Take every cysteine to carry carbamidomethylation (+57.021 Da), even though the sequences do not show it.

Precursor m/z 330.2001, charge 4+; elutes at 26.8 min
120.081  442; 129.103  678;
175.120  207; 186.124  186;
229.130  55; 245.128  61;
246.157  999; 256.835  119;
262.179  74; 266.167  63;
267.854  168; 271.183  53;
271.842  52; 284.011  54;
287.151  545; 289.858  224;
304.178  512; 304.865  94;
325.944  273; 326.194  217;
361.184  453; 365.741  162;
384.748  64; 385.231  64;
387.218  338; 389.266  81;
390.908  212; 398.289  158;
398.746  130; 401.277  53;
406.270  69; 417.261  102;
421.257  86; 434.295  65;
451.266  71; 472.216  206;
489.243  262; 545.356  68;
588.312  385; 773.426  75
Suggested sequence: FRIKGKVQDAR
Confidence in the match: confident
PTMs: none | Calculated monoisotopic mass: 1316.7677 Da | Mass error: +2.7 ppm | Matched intensity: 75% | Source protein: Polymerase delta-interacting protein 3 (POLDIP3, Q9BY77) | Organism: Homo sapiens | Neutral mass: 1316.771 Da | Residues whose order the peaks leave open: G5-K6
Fragment ions:
120.08  immonium F
175.12  y1
186.12  int KG
229.13  y2-NH3
245.13  y4++
246.16  y2
287.15  b2-NH3
304.18  b2
325.94  prec-NH3++++
326.19  prec-NH3++++ M+1
361.18  y3
365.74  b6++
387.22  y7++
389.27  a3
390.91  y10+++
398.29  int RIK
406.27  b7-H2O++
417.26  b3
451.27  y8++
472.22  y4-NH3
489.24  y4
545.36  b4
588.31  y5
773.43  y7

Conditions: The sample was prepared from Homo sapiens. Protein cleavage by trypsin. Tandem mass spectra were obtained by HCD.